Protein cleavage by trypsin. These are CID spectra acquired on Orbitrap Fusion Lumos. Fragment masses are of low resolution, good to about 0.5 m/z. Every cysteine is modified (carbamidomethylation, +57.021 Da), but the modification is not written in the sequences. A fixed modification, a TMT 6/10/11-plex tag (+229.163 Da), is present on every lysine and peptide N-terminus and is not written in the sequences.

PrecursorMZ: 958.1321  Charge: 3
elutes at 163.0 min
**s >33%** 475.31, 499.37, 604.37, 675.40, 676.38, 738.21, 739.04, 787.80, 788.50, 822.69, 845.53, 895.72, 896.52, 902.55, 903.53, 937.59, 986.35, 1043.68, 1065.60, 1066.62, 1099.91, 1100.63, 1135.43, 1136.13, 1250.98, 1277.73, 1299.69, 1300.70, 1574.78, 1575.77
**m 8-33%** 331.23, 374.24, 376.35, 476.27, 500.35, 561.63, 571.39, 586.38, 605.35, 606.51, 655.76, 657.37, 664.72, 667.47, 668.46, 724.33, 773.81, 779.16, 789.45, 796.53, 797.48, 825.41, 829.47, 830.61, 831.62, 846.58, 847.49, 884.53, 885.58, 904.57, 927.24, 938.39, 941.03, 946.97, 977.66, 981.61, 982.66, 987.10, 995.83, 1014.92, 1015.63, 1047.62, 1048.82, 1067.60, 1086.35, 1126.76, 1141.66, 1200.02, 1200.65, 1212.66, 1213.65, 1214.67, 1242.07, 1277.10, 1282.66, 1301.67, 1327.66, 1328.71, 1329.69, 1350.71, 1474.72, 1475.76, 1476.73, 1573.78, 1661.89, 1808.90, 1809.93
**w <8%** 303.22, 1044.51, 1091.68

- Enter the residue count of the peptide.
  A total of 25 residues.

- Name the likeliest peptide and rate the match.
  TPAPAEGQCADFVSFYGGLAETAQR (prob. 0.99)

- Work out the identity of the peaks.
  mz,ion
374.24,y3
475.31,y4
604.37,y5
675.40,y6
788.50,y7
845.53,y8
902.55,y9
1065.60,y10
1299.69,y12
773.81,y14 2+
331.23,b1
499.37,b3
667.47,b5
796.53,b6
981.61,b8
1141.66,b9
1327.66,b11
1474.72,b12
738.21,b12 2+
1573.78,b13
787.80,b13 2+
986.35,b16 2+
1099.91,b19 2+
1135.43,b20 2+
586.38,y5-H2O
657.37,y6-H2O
884.53,y9-H2O
1047.62,y10-H2O
1282.66,y12-NH3
895.72,b15-H2O 2+
1212.66,y11 or b10
476.27,y4 isotope
500.35,b3 isotope
605.35,y5 isotope
668.46,b5 isotope
676.38,y6 isotope
789.45,y7 isotope
797.48,b6 isotope
846.58,y8 isotope